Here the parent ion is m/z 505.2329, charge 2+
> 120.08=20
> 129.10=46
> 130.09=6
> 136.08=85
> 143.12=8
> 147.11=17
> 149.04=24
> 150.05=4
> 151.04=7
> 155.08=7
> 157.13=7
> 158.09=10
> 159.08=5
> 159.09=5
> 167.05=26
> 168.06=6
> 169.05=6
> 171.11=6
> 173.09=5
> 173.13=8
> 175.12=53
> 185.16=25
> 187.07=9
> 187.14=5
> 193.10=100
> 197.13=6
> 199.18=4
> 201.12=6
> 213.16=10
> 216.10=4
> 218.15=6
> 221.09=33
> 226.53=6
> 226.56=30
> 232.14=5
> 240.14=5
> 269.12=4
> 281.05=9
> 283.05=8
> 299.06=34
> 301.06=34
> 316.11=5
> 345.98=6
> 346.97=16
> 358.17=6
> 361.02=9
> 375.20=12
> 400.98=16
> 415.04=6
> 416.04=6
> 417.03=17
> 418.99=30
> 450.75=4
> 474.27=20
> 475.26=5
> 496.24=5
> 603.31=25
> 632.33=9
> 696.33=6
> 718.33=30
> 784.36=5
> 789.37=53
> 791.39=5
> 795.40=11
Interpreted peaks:
- 175.12: y1 +R
- 375.20: y3 +AE
- 474.27: y4 +V
- 603.31: y5 +E
- 718.33: y6 +D
- 789.37: y7 +A
- 221.09: b2 +GY
- 158.09: y1-NH3
- 358.17: y3-NH3
- 193.10: a2
- 159.08: internal-AD-CO
- 187.07: internal-AD
- 316.11: internal-ADE
- 136.08: imm Y
Likeliest peptide: GYADEVAER
Certainty: 0.99
Chemical formula: C42H64N12O17
Monoisotopic mass: 1008.4512 Da
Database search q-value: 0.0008
Stretches of unproven order: G1-Y2, A7-E8

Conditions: Experimental condition: material: tomb wall material. The digesting enzyme was trypsin. Data acquired on Orbitrap Exploris 480.